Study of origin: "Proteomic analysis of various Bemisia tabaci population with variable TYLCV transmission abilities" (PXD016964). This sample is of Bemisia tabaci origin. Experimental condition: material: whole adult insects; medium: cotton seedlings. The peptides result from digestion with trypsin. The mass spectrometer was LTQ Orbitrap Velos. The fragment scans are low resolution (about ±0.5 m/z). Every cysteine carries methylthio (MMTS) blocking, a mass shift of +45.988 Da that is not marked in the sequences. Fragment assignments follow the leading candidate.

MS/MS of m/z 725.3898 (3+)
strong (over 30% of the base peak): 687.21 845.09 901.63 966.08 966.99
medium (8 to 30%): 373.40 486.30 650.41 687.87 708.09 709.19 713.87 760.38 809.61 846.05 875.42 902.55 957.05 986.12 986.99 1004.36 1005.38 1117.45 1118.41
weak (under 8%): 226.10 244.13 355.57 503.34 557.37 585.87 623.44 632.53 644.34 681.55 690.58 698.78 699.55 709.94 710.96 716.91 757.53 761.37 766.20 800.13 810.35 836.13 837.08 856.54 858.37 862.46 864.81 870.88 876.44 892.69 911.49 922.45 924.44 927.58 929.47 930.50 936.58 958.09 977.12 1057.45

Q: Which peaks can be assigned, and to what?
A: 503.34 -> y5 | 760.38 -> y7 +EQ | 875.42 -> y8 +D | 1004.36 -> y9 +E | 1117.45 -> y10 +L | 623.44 -> y11++ +K | 809.61 -> y15++ | 845.09 -> y16++ +A | 901.63 -> y17++ +I | 966.08 -> y18++ +E | 687.21 -> y19+++ +K | 244.13 -> b2 +DK | 557.37 -> b5 +EIA | 644.34 -> b6 +S | 929.47 -> b9 +LTA | 1057.45 -> b10 +K | 585.87 -> b11++ +L | 650.41 -> b12++ +E | 708.09 -> b13++ +D | 936.58 -> b17++ | 986.12 -> b18++ +V | 957.05 -> y18-H2O++ | 226.10 -> b2-H2O | 911.49 -> b9-H2O | 486.30 -> b4 or y5-NH3 | 761.37 -> y7 isotope | 876.44 -> y8 isotope | 930.50 -> b9 isotope | 1118.41 -> y10 isotope

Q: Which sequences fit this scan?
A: DKEIASLTAKLEDEQSLVGK
Conf.: secure

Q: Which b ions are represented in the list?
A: b2, b5, b6, b9, b10, b11, b12, b13, b17 and b18.

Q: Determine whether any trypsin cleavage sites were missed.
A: Missed after K2 and K10; count 2.